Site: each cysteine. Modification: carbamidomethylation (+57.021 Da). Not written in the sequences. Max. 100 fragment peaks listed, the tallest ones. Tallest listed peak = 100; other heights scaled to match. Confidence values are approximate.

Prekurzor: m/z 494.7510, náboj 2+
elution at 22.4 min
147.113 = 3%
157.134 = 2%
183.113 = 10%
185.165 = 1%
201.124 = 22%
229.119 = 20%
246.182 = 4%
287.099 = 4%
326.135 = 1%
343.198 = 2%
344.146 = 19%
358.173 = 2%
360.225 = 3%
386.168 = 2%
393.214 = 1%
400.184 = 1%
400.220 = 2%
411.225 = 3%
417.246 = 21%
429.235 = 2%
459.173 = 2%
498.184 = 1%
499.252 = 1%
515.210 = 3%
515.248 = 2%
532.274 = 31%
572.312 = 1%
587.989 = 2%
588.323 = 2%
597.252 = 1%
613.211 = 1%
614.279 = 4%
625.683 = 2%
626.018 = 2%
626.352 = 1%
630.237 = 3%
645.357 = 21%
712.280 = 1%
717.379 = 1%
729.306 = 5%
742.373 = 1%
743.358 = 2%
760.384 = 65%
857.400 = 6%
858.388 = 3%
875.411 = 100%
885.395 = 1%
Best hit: IDDIDGNVK (confidence 99%)
Chemical formula: C41H69N11O17
Monoisotopic mass: 987.4873 Da
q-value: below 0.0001
Precursor neutral mass: 987.487 Da
Assigned peaks: {"147.113": "y(1)", "201.124": "a(2)", "229.119": "b(2)", "246.182": "y(2)", "287.099": "internal DGN", "326.135": "b(3)-H2O", "343.198": "y(3)-NH3", "344.146": "b(3)", "360.225": "y(3)", "386.168": "internal DGNV", "400.184": "internal IDGN", "400.220": "y(4)-NH3", "417.246": "y(4)", "459.173": "internal DDID", "515.248": "y(5)-NH3", "532.274": "y(5)", "645.357": "y(6)", "742.373": "y(7)-H2O", "743.358": "y(7)-NH3", "760.384": "y(7)", "857.400": "y(8)-H2O", "858.388": "y(8)-NH3", "875.411": "y(8)"}

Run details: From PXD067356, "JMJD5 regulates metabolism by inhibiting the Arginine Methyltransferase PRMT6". Organisms in this study: Homo sapiens and Mus musculus. Sample conditions: genotype: JMJD5 catalytically dead mutant. The digestion used trypsin. Instrument: Orbitrap Fusion Lumos; fragmentation: HCD.